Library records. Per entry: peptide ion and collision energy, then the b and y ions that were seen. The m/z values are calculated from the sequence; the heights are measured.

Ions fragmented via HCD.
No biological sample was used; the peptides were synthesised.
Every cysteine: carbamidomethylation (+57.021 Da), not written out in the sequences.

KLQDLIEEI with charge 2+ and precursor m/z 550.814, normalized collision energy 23
132.1019	58	y1
242.1863	2	b2
261.1445	24	y2
356.2236	4	b6++
370.2449	7	b3
390.1871	18	y3
420.7449	10	b7++
485.2662	23	b8++
485.2718	23	b4
503.2711	5	y4
598.3559	23	b5
711.4399	75	b6
731.3821	1	y6
840.4825	91	b7
969.5251	100	b8

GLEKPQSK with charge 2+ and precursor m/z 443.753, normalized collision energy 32
147.1128	43	y1
171.1128	36	b2
234.1448	16	y2
294.1792	3	y5++
300.1554	5	b3
358.7005	4	y6++
362.2034	3	y3
415.2425	11	y7++
428.2504	2	b4
459.2562	100	y4
587.3511	29	y5
653.3617	3	b6
716.3937	47	y6

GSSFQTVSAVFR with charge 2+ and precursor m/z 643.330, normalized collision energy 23
145.0608	2	b2
175.1190	9	y1
232.0928	3	b3
322.1874	25	y2
379.1612	13	b4
421.2558	15	y3
454.2534	12	y8++
492.2929	24	y4
507.2198	22	b5
527.7877	21	y9++
571.3036	11	y10++
579.3250	92	y5
608.2675	11	b6
614.8196	2	y11++
678.3933	53	y6
707.3359	16	b7
779.4410	100	y7
794.3679	4	b8
865.4050	3	b9
907.4996	64	y8
964.4734	6	b10
1054.5680	8	y9
1111.5419	2	b11
1141.6000	3	y10

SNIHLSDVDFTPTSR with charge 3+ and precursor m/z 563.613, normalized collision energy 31
175.1190	3	y1
202.0822	5	b2
230.6293	27	y4++
262.1510	2	y2
281.1532	5	y5++
315.1663	1	b3
326.6743	1	b6++
354.6874	1	y6++
363.1987	9	y3
384.1878	2	b7++
433.7220	1	b8++
452.2252	12	b4
460.2514	100	y4
491.2354	5	b9++
561.2991	22	y5
564.7697	1	b10++
565.3093	11	b5
615.2935	2	b11++
652.3413	3	b6
687.8361	1	y12++
708.3675	11	y6
714.3437	1	b13++
744.3781	1	y13++
767.3682	16	b7
823.3945	7	y7
866.4366	6	b8
922.4629	1	y8
981.4636	23	b9
1037.4899	1	y9
1124.5219	1	y10
1128.5320	5	b10
1229.5797	1	b11

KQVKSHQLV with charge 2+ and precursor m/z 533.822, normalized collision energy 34
118.0863	100	y1
231.1703	17	y2
257.1608	5	b2
354.7112	6	b6++
356.2292	11	b3
418.7405	26	b7++
475.2825	35	b8++
708.4152	14	b6
711.4148	14	y6
810.4832	14	y7
938.5418	9	y8

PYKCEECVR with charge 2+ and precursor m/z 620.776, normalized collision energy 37
175.1190	45	y1
261.1234	20	b2
563.2606	16	y4
692.3032	37	y5
852.3339	100	y6
980.4288	47	y7
1143.4922	14	y8

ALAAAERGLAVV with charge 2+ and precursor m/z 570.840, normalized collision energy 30
118.0863	14	y1
185.1284	55	b2
217.1547	26	y2
256.1656	31	b3
288.1918	3	y3
327.2027	11	b4
370.7061	7	b8++
398.2398	3	b5
427.2481	15	b9++
462.7667	12	b10++
512.3009	1	b11++
527.2824	2	b6
614.3984	4	y6
683.3835	4	b7
740.4050	28	b8
743.4410	14	y7
814.4781	31	y8
853.4890	27	b9
885.5153	36	y9
924.5261	100	b10
956.5524	67	y10
1023.5945	20	b11
1069.6365	1	y11

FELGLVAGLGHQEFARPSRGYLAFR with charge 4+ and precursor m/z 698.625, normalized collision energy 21
175.1190	3	y1
277.1183	62	b2
390.2024	16	b3
447.2238	9	b4
560.3079	16	b5
612.3202	5	y15+++
631.3273	22	y16+++
637.3355	3	b18+++
659.3763	14	b6
669.0220	7	y17+++
676.3539	4	b13++
688.0292	69	y18+++
711.7082	100	y19+++
730.4134	6	b7
744.7310	85	y20+++
782.4257	21	y21+++
801.4329	68	y22+++
839.1276	99	y23+++
882.1417	7	y24+++

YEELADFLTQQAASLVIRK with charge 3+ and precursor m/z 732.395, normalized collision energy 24
147.1128	2	y1
293.1132	61	b2
303.2139	1	y2
416.2980	1	y3
422.1558	32	b3
493.3113	2	y9++
535.2399	12	b4
557.3406	3	y10++
606.2770	6	b5
607.8644	9	y11++
628.4504	2	y5
664.4064	12	y12++
715.4825	4	y6
737.9407	17	y13++
786.5196	3	y7
795.4541	39	y14++
830.9727	75	y15++
857.5567	2	y8
868.3723	2	b7
887.5147	45	y16++
952.0360	100	y17++
985.6153	3	y9
1016.5573	17	y18++